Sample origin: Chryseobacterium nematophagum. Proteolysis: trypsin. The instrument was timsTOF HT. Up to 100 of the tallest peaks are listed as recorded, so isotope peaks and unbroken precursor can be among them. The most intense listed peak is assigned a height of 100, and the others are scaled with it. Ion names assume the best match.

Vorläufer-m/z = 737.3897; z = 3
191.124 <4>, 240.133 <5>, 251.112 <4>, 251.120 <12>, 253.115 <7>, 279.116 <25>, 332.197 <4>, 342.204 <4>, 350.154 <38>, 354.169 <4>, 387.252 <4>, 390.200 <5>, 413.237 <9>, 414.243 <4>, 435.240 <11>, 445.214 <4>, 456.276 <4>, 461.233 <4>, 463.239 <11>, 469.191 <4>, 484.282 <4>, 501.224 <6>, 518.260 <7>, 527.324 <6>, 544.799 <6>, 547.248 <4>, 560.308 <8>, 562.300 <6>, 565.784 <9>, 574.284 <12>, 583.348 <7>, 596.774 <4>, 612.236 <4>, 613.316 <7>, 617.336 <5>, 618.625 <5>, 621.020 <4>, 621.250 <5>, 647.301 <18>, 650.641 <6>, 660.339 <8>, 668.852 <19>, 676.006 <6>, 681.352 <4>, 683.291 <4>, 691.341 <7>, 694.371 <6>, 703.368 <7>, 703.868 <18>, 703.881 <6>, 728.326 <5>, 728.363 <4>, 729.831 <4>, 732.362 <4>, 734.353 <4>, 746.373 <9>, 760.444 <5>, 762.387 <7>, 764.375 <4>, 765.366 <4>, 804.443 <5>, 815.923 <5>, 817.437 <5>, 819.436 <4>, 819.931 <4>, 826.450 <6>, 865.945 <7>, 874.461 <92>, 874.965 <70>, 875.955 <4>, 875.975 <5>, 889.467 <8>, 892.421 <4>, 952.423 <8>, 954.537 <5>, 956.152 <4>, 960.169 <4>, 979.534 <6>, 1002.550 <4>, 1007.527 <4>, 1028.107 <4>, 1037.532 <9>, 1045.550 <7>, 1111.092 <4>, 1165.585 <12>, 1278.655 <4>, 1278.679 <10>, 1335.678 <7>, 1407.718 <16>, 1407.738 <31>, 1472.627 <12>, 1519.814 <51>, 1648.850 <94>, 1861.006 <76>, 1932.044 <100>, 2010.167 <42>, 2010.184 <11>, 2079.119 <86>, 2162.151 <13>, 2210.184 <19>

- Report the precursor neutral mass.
  2209.147 Da, obtained as 3 × (m/z − 1.00728).

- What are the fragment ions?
  390.200 y3+ +DQK, 518.260 y4+ +Q, 647.301 y5+ +E, 746.373 y6+ +V, 874.461 y7+ +K, 1037.532 y8+ +Y, 1165.585 y9+ +Q, 1278.679 y10+ +L, 1335.678 y11+ +G, 703.868 y12++ +A, 1519.814 y13+ +I, 1648.850 y14+ +E, 1861.006 y16+ +IV, 1932.044 y17+ +A, 2079.119 y18+ +F, 279.116 b2+ +MF, 350.154 b3+ +A, 463.239 b4+ +I, 562.300 b5+ +V, 691.341 b6+ +E, 804.443 b7+ +I, 501.224 y4-NH3+, 728.363 y6-H2O+, 574.284 y9-H2O++, 815.923 y14-H2O++, 865.945 y15-NH3++, 251.120 a2+, 435.240 a4+, 332.197 int FAI, 342.204 int IVE, 413.237 int AIVE, 414.243 int AIVE iso1

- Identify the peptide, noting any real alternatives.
  MFAIVEIAGLQYKVEQDQK
Confidence: very high, 99%

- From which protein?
  Large ribosomal subunit protein bL21 (rplU, A0A3M7LDR0), residues 1 to 19.

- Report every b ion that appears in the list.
  b2, b3, b4, b5, b6 and b7.

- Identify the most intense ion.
  The peak at m/z 1932.044 comes from y17+, that is, the last 17 residues (AIVEIAGLQYKVEQDQK), charge 1+.